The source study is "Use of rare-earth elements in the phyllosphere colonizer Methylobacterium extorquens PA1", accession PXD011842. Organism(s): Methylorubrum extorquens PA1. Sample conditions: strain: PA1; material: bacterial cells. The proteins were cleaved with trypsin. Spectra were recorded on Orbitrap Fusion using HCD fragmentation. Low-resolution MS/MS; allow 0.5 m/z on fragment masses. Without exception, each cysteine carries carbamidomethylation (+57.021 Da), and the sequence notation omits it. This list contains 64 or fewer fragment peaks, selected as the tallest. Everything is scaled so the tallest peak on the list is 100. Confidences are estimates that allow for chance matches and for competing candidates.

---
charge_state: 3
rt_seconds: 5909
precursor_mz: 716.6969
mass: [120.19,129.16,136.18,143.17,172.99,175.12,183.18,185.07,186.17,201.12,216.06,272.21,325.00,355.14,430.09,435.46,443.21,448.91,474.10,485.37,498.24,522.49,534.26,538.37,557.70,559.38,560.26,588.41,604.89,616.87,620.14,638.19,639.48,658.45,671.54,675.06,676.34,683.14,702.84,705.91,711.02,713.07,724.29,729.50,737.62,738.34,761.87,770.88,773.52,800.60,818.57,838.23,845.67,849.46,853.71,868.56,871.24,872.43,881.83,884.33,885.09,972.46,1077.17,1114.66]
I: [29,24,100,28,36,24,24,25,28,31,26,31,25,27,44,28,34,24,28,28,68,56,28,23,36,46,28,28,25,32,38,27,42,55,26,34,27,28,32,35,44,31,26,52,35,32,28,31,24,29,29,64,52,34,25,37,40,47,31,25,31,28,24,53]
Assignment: SPDGALAFVNAAYAAAVEAPSR (confidence 90%)
PTMs: none; Chemical formula: C95H146N26O31; Theoretical neutral mass: 2147.0647 Da; Intensity explained: 29%; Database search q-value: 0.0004; Protein: histidine kinase (KEC54_25500, A0AAX3WGB6); Position in protein: 244-265; Organism: Methylorubrum extorquens; Observed mass: 2147.069 Da; Order not fixed by the main ion series: S1-P2, D3-N10, E18-S21
Explained peaks: Imm-Y (136.18), b11(2+) (522.49), y6 (658.45), b12 (1114.66), y7 (729.50), y5 (559.38), b13(2+) (639.48), b12(2+) (557.70), b14(2+) (675.06), a3 (272.21), y8 (800.60), Imm-F (120.19), b10 (972.46), b2 (185.07), y1 (175.12)